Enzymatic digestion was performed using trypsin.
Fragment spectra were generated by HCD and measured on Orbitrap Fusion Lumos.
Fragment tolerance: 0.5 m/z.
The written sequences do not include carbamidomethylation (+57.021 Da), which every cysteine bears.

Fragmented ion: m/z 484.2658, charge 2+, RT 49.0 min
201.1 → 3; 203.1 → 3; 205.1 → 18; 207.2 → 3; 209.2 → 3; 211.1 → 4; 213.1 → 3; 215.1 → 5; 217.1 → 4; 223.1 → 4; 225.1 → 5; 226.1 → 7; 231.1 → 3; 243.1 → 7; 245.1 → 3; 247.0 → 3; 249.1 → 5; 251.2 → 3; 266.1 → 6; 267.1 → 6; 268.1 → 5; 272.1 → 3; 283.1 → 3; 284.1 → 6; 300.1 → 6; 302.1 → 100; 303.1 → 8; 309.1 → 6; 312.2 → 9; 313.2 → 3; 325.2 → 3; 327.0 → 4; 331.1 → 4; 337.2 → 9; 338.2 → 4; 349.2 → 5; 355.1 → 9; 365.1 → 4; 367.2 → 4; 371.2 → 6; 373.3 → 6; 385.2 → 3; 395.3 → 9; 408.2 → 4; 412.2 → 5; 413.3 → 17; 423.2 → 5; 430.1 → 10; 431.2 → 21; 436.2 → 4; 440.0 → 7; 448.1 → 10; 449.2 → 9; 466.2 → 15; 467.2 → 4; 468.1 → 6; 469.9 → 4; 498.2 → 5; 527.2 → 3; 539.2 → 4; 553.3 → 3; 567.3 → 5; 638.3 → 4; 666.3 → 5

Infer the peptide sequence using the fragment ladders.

The 2+ precursor at m/z 484.2658 corresponds to a neutral mass of 966.517 Da.

Start at 19.018 (water plus a proton) and follow the y series from the C-terminus:
y1 205.1: +186.1 = W
y2 302.1: +97.0 = P
y3 373.3: +71.2 = A
y5 527.2: +153.9 = possibly G + P
What is left from the last y ion to MH+: 440.3 = an open gap

The b-ion series, read from the N-terminus, with a start of 1.007 (one proton):
b? 312.2: +311.2 = an open gap
b? 498.2: +186.0 = possibly W, or A + D, or E + G, or S + V
b? 666.3: +168.1 = possibly A + P
Spacing between the final b ion and MH+ minus water: 283.2 = possibly P + W

Across the two ladders, b 312.2 to the complement of y 527.2: 129.1 = E
Across the two ladders, b 498.2 to the complement of y 527.2: 56.9 = G
Across the two ladders, b 498.2 to the complement of y 373.3: 97.0 = P

Sequence with mass gaps: <gap 311.2>EGPAPW.

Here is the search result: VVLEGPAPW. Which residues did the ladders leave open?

311.2 = VVL (calculated 311.221)
The whole peptide comes to 966.517 Da, against 966.517 measured.

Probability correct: 0.99
Labelled peaks: y1 205.1, y2 302.1, y3 373.3, y5 527.2, b3 312.2, b5 498.2, b7 666.3, y3-H2O 355.1, b4-H2O 423.2, a4 413.3